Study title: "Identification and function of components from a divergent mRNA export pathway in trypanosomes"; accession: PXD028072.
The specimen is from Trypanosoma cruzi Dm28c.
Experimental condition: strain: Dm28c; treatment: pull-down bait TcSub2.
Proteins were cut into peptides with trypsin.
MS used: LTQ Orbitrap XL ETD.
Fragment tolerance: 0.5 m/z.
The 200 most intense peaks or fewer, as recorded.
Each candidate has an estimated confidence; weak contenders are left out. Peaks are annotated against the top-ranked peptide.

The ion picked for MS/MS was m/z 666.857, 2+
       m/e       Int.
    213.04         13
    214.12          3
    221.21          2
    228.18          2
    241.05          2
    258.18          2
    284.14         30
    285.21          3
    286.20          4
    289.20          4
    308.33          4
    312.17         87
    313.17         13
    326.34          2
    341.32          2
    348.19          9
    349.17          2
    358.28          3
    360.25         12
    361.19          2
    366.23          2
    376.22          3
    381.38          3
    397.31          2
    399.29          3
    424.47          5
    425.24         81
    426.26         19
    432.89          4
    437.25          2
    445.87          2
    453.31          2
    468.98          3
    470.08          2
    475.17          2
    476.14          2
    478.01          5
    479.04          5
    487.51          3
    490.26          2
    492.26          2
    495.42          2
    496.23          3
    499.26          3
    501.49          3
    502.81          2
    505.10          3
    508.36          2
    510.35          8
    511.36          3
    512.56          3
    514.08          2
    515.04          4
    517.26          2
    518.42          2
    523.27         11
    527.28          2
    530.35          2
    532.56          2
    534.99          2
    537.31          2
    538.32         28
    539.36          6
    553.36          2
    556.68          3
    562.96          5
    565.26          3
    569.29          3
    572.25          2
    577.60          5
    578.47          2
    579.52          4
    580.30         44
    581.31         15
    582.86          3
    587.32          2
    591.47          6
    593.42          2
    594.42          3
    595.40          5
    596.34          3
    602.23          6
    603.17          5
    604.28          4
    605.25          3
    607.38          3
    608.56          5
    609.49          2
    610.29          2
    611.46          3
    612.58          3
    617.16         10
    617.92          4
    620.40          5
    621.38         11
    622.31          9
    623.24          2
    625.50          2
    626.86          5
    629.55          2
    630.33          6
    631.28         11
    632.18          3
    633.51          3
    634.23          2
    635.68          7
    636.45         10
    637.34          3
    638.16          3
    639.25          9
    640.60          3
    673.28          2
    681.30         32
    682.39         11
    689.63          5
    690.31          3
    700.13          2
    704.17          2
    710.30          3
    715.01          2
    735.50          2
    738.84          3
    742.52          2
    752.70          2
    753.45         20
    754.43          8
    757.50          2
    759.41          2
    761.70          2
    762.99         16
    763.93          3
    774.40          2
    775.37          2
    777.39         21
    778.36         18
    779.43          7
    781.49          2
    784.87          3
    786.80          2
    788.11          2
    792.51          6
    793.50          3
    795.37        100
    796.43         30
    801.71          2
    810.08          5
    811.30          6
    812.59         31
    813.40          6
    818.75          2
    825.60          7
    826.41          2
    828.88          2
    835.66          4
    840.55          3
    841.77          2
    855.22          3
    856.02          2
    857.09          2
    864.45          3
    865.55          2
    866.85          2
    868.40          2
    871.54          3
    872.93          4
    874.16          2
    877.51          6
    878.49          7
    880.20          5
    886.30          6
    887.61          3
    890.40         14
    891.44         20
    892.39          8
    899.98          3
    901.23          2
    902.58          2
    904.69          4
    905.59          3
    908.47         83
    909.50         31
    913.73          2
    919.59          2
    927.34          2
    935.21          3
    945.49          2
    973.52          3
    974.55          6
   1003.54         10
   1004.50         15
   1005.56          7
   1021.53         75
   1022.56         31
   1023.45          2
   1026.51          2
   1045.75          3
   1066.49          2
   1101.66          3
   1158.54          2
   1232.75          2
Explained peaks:
* 284.14 = a2
* 289.20 = y3
* 312.17 = b2
* 360.25 = y4
* 361.19 = y4 iso1
* 425.24 = b3
* 426.26 = b3 iso1
* 510.35 = a4
* 523.27 = y5
* 538.32 = b4
* 539.36 = b4 iso1
* 580.30 = y6
* 581.31 = y6 iso1
* 681.30 = y7
* 682.39 = y7 iso1
* 753.45 = b6
* 754.43 = b6 iso1
* 777.39 = y8-H2O
* 795.37 = y8
* 796.43 = y8 iso1
* 890.40 = y9-H2O
* 891.44 = y9-NH3
* 892.39 = y9-NH3 iso1
* 908.47 = y9
* 909.50 = y9 iso1
* 973.52 = b8
* 1003.54 = y10-H2O
* 1004.50 = y10-NH3
* 1005.56 = y10-NH3 iso1
* 1021.53 = y10
* 1022.56 = y10 iso1
* 1026.51 = b9-H2O
* 1101.66 = b10
Putative peptide: [Delta:H(2)C(2)]-VWLLNTGYAGGR, high
Modified residues: an acetaldehyde adduct on the N-terminus
Monoisotopic mass: 1331.6986 Da
Matched intensity: 58%
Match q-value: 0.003
Order not shown by the fragments: V1-W2, G11-R12